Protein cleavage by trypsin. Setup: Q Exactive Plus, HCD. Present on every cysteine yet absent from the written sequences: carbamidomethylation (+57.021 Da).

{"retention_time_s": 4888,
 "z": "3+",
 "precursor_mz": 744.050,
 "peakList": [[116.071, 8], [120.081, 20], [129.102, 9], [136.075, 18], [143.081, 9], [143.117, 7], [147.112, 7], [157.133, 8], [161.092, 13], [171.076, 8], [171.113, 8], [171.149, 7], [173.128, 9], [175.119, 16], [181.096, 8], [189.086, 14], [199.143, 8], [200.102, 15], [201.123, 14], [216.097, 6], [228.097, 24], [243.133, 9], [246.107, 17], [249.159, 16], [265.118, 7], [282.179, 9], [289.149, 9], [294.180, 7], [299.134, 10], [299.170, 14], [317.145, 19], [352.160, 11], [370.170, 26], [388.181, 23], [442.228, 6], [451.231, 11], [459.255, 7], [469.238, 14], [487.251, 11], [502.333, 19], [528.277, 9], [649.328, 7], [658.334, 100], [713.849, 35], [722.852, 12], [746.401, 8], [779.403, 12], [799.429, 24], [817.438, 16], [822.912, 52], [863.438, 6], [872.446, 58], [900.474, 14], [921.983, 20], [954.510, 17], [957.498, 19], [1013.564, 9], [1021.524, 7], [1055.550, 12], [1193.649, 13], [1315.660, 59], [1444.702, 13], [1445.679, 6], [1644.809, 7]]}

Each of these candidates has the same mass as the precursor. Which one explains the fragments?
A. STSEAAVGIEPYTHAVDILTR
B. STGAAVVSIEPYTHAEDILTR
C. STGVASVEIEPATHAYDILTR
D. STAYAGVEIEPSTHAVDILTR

The answer is B.

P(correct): 99%
Annotated peaks: 658.334 (y(11)++) | 1315.660 (y(11)) | 872.446 (y(15)++) | 822.912 (y(14)++) | 713.849 (y(12)-H2O++) | 370.170 (b(5)-H2O) | 228.097 (b(3)-H2O) | 799.429 (y(7)-H2O) | 388.181 (b(5)) | 921.983 (y(16)++) | 502.333 (y(4)) | 957.498 (y(17)++) | 317.145 (b(4)) | 136.075 (imm Y) | 246.107 (b(3)) | 817.438 (y(7)) | 175.119 (y(1)) | 200.102 (int(GAA)) | 189.086 (b(2)) | 299.170 (int(GAAV)) | 201.123 (int(SI)) | 469.238 (b(6)-H2O) | 1444.702 (y(12)) | 161.092 (a(2)) | 779.403 (y(13)++) | 722.852 (y(12)++) | 1055.550 (y(9)) | 487.251 (b(6)) | 299.134 (b(4)-H2O) | 243.133 (int(IE)) | 289.149 (a(4)) | 528.277 (y(9)++) | 173.128 (int(SI-CO)) | 143.081 (int(AA)) | 746.401 (y(6)) | 171.113 (int(AV)) | 171.076 (b(2)-H2O) | 199.143 (int(VV)) | 459.255 (a(6)) | 649.328 (y(11)-H2O++) | 143.117 (int(AV-CO)) | 1021.524 (y(19)++) | 265.118 (int(YT)) | 171.149 (int(VV-CO)) | 1644.809 (y(14)) | 863.438 (y(15)-H2O++)